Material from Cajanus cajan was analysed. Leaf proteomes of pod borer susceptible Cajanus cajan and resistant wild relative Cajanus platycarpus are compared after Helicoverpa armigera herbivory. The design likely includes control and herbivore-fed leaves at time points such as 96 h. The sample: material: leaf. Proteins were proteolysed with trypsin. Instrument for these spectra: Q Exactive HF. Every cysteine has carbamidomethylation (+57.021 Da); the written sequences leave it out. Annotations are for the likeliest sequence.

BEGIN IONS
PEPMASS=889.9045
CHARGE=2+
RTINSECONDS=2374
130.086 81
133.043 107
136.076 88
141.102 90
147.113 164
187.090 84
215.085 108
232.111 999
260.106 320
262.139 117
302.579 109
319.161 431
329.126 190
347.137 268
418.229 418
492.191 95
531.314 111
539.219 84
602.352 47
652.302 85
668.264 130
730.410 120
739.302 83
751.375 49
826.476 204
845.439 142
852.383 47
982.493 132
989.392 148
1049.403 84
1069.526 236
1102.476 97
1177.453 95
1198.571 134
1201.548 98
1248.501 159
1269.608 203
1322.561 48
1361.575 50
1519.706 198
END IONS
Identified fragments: 147.113 y_1; 262.139 y_2; 319.161 y_3; 418.229 y_4; 531.314 y_5; 602.352 y_6; 730.410 y_7; 845.439 y_8; 982.493 y_9; 1069.526 y_10; 1198.571 y_11; 1269.608 y_12; 1519.706 y_14; 260.106 b_2; 347.137 b_3; 1049.403 b_9; 1177.453 b_10; 1248.501 b_11; 1361.575 b_12; 130.086 y_1-NH3; 329.126 b_3-H2O; 492.191 b_4-H2O; 133.043 a_1; 232.111 a_2; 136.076 immonium Y
Leading candidate: CVSYAESHDQAIVGDK
P(correct): 99%
Formula: C74H115N21O28S
Theoretical neutral mass: 1777.7941 Da
Bond coverage: 14 of 15
Protein match: 1,4-alpha-glucan-branching enzyme 1, chloroplastic/amyloplastic (KK1_030562, A0A151RZ06)
Position in protein: 473-488
Species: Cajanus cajan
Precursor neutral mass: 1777.794 Da
Order not fixed by the main ion series: C1-V2